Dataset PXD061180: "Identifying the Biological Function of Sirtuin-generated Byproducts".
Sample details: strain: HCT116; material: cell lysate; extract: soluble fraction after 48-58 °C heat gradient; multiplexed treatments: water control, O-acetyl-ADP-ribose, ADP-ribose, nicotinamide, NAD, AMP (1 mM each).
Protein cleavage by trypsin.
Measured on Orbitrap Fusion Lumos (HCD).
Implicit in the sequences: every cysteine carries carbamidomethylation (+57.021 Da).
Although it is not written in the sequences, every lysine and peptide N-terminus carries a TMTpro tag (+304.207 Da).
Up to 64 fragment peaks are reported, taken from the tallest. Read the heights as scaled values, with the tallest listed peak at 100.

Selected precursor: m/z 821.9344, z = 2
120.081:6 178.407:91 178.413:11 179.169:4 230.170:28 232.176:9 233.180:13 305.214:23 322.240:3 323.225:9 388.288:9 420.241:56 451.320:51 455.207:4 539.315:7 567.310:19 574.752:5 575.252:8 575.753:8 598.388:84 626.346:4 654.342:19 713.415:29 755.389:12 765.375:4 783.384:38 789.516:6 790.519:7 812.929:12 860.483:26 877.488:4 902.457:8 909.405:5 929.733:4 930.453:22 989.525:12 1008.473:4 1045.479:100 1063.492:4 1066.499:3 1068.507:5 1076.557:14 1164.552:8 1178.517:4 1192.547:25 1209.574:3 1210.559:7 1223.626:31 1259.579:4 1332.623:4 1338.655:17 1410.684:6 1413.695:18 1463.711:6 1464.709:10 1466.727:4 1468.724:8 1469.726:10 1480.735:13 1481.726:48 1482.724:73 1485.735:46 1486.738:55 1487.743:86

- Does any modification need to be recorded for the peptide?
  No modifications to list.

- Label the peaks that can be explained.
  451.320,y1
598.388,y2
713.415,y3
860.483,y4
989.525,y5
1076.557,y6
1223.626,y7
420.241,b1
567.310,b2
654.342,b3
783.384,b4
930.453,b5
1045.479,b6
1192.547,b7
765.375,b4-H2O
539.315,a2
626.346,a3
755.389,a4
902.457,a5
1164.552,a7
812.929,parent-H2O²⁺
120.081,imm(F)
305.214,intact tag

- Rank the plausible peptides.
  DFSEFDFK, very high

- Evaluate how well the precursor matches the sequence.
  The expected m/z is 821.9341, making the error +0.4 ppm.

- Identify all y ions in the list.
  y1, y2, y3, y4, y5, y6 and y7.

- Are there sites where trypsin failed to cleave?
  Zero.

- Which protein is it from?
  Ubiquitin conjugation factor E4 A (UBE4A, Q14139), residues 900 to 907.